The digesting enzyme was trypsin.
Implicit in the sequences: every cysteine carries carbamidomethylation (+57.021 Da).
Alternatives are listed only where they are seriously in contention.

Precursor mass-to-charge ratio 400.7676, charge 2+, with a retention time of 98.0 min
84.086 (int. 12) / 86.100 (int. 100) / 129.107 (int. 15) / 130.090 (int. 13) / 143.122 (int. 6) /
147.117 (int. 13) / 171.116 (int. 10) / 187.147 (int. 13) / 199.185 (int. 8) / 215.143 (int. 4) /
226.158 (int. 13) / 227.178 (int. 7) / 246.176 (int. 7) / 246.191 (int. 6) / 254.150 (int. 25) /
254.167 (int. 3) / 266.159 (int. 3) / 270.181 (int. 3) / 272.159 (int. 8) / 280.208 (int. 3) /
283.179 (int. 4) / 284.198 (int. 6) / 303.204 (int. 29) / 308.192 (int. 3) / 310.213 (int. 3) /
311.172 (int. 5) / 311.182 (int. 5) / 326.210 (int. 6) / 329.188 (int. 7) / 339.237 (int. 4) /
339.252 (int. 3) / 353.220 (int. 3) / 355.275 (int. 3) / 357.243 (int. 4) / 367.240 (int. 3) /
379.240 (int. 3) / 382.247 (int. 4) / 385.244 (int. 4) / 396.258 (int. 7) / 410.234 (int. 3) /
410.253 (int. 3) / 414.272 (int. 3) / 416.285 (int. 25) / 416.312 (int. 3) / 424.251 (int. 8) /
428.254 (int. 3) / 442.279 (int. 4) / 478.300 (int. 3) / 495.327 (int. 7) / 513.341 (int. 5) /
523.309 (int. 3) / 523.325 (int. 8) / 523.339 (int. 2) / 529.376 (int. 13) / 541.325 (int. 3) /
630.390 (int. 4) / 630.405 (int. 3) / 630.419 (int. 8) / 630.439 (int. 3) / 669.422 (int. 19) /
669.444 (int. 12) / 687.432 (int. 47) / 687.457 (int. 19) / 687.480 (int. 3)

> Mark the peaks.
b2 171.116
y2 246.176
b3-H2O 254.150
internal LGV 270.181
b3 272.159
internal LLG 284.198
y3 303.204
b4-H2O 367.240
b4 385.244
y4 416.285
y5 529.376
y6 630.419
y7-H2O 669.422
y7 687.432

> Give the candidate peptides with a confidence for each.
{"IGTLLGVK": "99%"}

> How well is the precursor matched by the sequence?
Theoretical m/z = 400.7656, thus error = +4.9 ppm.

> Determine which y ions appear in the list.
y2, y3, y4, y5, y6 and y7.

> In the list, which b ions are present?
b2, b3 and b4.

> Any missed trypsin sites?
Missed cleavages: none.